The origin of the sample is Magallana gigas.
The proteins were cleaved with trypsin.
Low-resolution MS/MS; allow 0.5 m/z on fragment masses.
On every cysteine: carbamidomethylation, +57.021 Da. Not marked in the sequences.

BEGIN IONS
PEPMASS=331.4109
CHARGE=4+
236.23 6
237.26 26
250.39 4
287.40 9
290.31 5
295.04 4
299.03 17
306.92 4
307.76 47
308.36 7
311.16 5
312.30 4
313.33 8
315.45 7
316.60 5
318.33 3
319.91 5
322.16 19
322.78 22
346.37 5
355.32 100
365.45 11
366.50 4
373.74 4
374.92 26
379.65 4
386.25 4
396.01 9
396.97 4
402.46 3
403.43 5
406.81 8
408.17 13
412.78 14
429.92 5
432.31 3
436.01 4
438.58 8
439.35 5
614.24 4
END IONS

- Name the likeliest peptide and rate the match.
  DNRLDPDGQHR (prob. 98%)

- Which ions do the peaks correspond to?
  y6+++ = 237.26; b5++ = 307.76; y6++ = 355.32; y9+++ = 365.45; b3+ = 386.25; y7++ = 412.78; b5+ = 614.24

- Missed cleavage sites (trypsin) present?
  1 left uncut: after R3.

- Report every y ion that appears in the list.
  y6, y7 and y9.

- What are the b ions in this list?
  b3 and b5.